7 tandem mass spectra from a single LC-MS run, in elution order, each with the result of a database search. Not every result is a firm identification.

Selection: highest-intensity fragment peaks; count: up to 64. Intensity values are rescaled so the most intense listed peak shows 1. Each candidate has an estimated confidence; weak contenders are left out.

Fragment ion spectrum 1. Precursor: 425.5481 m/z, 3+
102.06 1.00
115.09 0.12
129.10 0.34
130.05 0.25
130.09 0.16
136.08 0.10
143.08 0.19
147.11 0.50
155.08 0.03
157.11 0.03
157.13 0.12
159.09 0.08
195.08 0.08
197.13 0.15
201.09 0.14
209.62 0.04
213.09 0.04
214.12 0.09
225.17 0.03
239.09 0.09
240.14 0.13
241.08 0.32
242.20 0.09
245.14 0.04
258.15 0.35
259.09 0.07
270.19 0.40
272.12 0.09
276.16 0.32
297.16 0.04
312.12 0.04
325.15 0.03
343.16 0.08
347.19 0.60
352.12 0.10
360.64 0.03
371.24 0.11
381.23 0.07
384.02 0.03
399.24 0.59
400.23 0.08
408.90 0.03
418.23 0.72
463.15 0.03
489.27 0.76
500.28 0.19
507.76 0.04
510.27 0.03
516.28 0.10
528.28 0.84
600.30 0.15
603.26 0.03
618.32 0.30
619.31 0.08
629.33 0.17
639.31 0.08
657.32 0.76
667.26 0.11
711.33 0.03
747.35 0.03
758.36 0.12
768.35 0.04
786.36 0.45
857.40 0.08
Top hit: RLEEEEAAAEK
Confidence: confident
Fragment matches:
147.11 → y1
276.16 → y2
347.19 → y3
418.23 → y4
209.62 → y4++
489.27 → y5
245.14 → y5++
618.32 → y6
270.19 → b2
399.24 → b3
528.28 → b4
657.32 → b5
786.36 → b6
857.40 → b7
129.10 → y1-H2O
130.09 → y1-NH3
258.15 → y2-H2O
600.30 → y6-H2O
381.23 → b3-H2O
510.27 → b4-H2O
639.31 → b5-H2O
768.35 → b6-H2O
242.20 → a2
371.24 → a3
500.28 → a4
629.33 → a5
115.09 → int(AA-CO)
143.08 → int(AA)
201.09 → int(EA)
214.12 → int(AAA)
241.08 → int(EE-H2O)
259.09 → int(EE)
272.12 → int(EAA)
343.16 → int(EAAA)
102.06 → immonium E

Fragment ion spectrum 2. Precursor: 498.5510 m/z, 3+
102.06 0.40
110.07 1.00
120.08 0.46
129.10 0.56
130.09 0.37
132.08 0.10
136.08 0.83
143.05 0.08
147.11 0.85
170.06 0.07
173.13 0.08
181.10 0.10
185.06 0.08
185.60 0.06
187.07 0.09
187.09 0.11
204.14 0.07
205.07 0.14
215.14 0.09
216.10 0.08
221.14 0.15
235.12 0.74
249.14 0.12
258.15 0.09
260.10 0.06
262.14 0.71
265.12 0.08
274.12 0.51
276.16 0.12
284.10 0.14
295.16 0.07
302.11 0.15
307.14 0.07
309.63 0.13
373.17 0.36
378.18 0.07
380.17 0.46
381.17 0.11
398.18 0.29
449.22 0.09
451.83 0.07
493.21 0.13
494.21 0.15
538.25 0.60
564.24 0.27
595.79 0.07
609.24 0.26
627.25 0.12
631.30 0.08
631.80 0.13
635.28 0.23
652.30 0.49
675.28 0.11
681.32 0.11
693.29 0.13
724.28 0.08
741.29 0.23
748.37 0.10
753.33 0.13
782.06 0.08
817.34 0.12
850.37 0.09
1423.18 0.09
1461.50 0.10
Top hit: HPYNN(+0.98)NTNFEDK
Confidence: tentative
Other candidates: HPYNNN(+0.98)TNFEDK (doubtful); HPYN(+0.98)NNTNFEDK (doubtful)
Fragment matches under the best match:
147.11 → y1
262.14 → y2
538.25 → y4
652.30 → y5
753.33 → y6
235.12 → b2
398.18 → b3
627.25 → b5
741.29 → b6
129.10 → y1-H2O
130.09 → y1-NH3
373.17 → y3-H2O
187.09 → y3-H2O++
635.28 → y5-NH3
850.37 → y7-NH3
380.17 → b3-H2O
494.21 → b4-H2O
609.24 → b5-H2O
724.28 → b6-NH3
216.10 → int(NT)
102.06 → immonium E
110.07 → immonium H
120.08 → immonium F
136.08 → immonium Y

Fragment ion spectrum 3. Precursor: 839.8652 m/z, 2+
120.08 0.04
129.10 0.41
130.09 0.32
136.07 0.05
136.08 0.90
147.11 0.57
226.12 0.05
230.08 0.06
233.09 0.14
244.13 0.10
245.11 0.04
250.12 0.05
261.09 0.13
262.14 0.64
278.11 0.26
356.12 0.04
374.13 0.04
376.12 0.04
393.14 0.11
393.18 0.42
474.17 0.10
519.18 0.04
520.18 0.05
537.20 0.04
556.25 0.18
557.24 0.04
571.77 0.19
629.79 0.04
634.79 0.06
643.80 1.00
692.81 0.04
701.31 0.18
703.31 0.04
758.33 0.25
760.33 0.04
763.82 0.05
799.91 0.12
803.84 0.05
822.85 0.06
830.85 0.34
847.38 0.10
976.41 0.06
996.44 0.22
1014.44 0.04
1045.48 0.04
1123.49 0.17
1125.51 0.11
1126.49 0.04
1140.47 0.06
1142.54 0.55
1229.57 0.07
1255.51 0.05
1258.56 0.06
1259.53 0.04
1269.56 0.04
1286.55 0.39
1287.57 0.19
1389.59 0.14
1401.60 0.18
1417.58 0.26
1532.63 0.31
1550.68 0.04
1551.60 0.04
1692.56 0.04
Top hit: YNDGSPGREFYMDK
Confidence: confident
Fragment matches:
147.11 → y1
262.14 → y2
393.18 → y3
556.25 → y4
703.31 → y5
1045.48 → y8
1142.54 → y9
571.77 → y9++
1229.57 → y10
643.80 → y11++
1401.60 → y12
701.31 → y12++
758.33 → y13++
278.11 → b2
393.14 → b3
537.20 → b5
847.38 → b8
976.41 → b9
1123.49 → b10
1286.55 → b11
1417.58 → b12
1532.63 → b13
129.10 → y1-H2O
130.09 → y1-NH3
244.13 → y2-H2O
245.11 → y2-NH3
1125.51 → y9-NH3
1269.56 → y11-NH3
634.79 → y11-H2O++
692.81 → y12-NH3++
261.09 → b2-NH3
376.12 → b3-NH3
519.18 → b5-H2O
520.18 → b5-NH3
250.12 → a2
1258.56 → a11
1389.59 → a12
830.85 → parent-H2O++
230.08 → int(ND)
374.13 → int(NDGS)
120.08 → immonium F
136.08 → immonium Y

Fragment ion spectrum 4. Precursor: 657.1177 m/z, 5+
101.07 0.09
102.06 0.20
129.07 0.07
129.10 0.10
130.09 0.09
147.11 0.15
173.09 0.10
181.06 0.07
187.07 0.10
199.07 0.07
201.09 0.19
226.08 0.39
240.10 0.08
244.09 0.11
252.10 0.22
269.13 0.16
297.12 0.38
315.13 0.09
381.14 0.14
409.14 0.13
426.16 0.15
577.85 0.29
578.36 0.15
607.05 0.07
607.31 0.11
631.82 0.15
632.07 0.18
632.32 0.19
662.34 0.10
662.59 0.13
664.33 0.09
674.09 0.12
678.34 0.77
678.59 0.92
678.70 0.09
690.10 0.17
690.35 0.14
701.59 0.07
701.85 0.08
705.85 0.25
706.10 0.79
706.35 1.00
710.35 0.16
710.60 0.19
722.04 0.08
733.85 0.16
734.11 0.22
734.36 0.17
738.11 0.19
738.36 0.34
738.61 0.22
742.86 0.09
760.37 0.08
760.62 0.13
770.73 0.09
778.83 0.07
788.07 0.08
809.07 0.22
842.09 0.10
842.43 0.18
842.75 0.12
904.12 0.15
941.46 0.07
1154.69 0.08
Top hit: ENAEQGEVDM(+15.99)ESHRNANAEPAVQRTLLEK
Confidence: fairly confident
Fragment matches:
147.11 → y1
1154.69 → y10
577.85 → y10++
678.70 → y18+++
770.73 → y20+++
809.07 → y21+++
842.09 → y22+++
904.12 → y24+++
244.09 → b2
315.13 → b3
129.10 → y1-H2O
130.09 → y1-NH3
226.08 → b2-H2O
297.12 → b3-H2O
426.16 → b4-H2O
102.06 → a1
101.07 → immonium Q
842.43 → y22+++ 13C

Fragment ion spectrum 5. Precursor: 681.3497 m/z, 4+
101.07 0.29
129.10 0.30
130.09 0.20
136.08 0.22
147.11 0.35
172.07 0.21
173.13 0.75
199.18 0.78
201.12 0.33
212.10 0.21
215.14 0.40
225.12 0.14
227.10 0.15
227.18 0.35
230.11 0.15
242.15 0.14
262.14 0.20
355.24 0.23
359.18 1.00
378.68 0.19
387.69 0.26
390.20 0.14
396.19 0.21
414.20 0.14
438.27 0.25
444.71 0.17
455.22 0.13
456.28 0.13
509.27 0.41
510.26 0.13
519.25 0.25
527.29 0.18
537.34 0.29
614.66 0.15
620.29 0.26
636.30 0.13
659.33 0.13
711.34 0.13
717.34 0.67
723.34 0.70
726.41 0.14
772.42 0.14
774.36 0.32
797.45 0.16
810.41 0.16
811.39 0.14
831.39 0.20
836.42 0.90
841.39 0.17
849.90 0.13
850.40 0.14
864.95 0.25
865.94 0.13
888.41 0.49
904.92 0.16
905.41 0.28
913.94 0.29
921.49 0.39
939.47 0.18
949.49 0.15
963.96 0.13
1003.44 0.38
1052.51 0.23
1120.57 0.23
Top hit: IIQTVGGGAVQERAPELDGGGPTEQDK
Confidence: confident
Fragment matches:
147.11 → y1
262.14 → y2
390.20 → y3
519.25 → y4
620.29 → y5
717.34 → y6
359.18 → y6++
774.36 → y7
387.69 → y7++
831.39 → y8
888.41 → y9
444.71 → y9++
1003.44 → y10
849.90 → y16++
913.94 → y17++
723.34 → y22+++
227.18 → b2
355.24 → b3
456.28 → b4
726.41 → b8
797.45 → b9
129.10 → y1-H2O
130.09 → y1-NH3
378.68 → y7-H2O++
841.39 → y16-NH3++
904.92 → y17-H2O++
905.41 → y17-NH3++
438.27 → b4-H2O
537.34 → b5-H2O
199.18 → a2
172.07 → int(GGG)
173.13 → int(TV-CO)
201.12 → int(TV)
212.10 → int(GGP)
227.10 → int(PE)
230.11 → int(QT)
242.15 → int(IQ)
455.22 → int(PELD)
101.07 → immonium Q
850.40 → y16++ 13C

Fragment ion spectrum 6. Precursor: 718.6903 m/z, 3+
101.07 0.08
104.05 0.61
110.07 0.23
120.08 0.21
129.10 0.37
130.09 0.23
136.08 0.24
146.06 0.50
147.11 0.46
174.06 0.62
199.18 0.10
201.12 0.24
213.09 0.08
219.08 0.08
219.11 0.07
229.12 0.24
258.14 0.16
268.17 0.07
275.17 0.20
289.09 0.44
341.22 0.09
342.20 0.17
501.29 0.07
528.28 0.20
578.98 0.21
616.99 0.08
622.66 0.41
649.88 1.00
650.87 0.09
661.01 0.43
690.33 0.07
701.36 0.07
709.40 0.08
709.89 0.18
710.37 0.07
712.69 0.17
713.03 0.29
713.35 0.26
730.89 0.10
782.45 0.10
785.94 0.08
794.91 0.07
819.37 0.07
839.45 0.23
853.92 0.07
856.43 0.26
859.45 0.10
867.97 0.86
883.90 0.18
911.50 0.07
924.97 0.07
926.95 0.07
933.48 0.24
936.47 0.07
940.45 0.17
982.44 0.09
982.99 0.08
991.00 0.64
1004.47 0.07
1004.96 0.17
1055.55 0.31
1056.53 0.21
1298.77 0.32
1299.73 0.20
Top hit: (+42.01)-MDMGNQHPSISRLQEIQK
Confidence: confident
Fragment matches:
147.11 → y1
275.17 → y2
501.29 → y8++
649.88 → y11++
867.97 → y15++
578.98 → y15+++
933.48 → y16++
622.66 → y16+++
991.00 → y17++
661.01 → y17+++
174.06 → b1
289.09 → b2
819.37 → b14++
883.90 → b15++
940.45 → b16++
1004.47 → b17++
129.10 → y1-H2O
130.09 → y1-NH3
258.14 → y2-NH3
709.40 → y12-H2O++
709.89 → y12-NH3++
859.45 → y15-NH3++
924.97 → y16-NH3++
146.06 → a1
712.69 → parent-H2O+++
201.12 → int(SI)
101.07 → immonium Q
104.05 → immonium M
110.07 → immonium H
713.03 → parent-H2O+++ 13C

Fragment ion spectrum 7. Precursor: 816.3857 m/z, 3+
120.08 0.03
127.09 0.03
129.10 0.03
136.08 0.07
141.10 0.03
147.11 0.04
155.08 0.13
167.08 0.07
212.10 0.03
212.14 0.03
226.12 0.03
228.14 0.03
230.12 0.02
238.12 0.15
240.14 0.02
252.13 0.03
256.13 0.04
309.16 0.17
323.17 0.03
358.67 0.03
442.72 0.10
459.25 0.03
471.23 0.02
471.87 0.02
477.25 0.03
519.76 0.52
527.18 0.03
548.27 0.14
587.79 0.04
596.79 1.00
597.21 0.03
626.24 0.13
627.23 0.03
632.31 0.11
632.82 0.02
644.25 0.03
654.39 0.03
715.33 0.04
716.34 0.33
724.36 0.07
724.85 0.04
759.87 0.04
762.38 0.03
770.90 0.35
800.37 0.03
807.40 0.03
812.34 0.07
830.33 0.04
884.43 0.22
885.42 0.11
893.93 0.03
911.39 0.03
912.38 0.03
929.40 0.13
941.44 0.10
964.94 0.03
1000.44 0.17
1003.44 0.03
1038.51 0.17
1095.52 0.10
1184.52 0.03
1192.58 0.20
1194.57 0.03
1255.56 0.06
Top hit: EN(+0.98)GENVWVAPSAPGPGPAPC(+57.02)TGGPK
Confidence: fairly confident
Other candidates: ENGEN(+0.98)VWVAPSAPGPGPAPC(+57.02)TGGPK (doubtful)
Fragment matches under the best match:
147.11 → y1
459.25 → y5
716.34 → y7
358.67 → y7++
884.43 → y9
442.72 → y9++
941.44 → y10
471.23 → y10++
1038.51 → y11
519.76 → y11++
1095.52 → y12
548.27 → y12++
1192.58 → y13
596.79 → y13++
632.31 → y14++
724.36 → y16++
759.87 → y17++
644.25 → b6
830.33 → b7
929.40 → b8
1000.44 → b9
1184.52 → b11
1255.56 → b12
129.10 → y1-H2O
587.79 → y13-H2O++
893.93 → y19-NH3++
527.18 → b5-H2O
626.24 → b6-H2O
627.23 → b6-NH3
911.39 → b8-H2O
912.38 → b8-NH3
127.09 → int(PG-CO)
155.08 → int(PG)
212.10 → int(GPG)
226.12 → int(APG)
238.12 → int(APS-H2O)
252.13 → int(PGP)
256.13 → int(APS)
309.16 → int(PGPG)
323.17 → int(APGP)
477.25 → int(PGPGPA)

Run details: The biological source of the sample is Homo sapiens. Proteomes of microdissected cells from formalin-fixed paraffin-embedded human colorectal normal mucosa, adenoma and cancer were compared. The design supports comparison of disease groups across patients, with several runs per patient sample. Sample conditions: material: colorectal tissue, microdissected cells (FFPE); clinical group: adenoma. Proteins were digested with trypsin. Method used for fragmentation: HCD.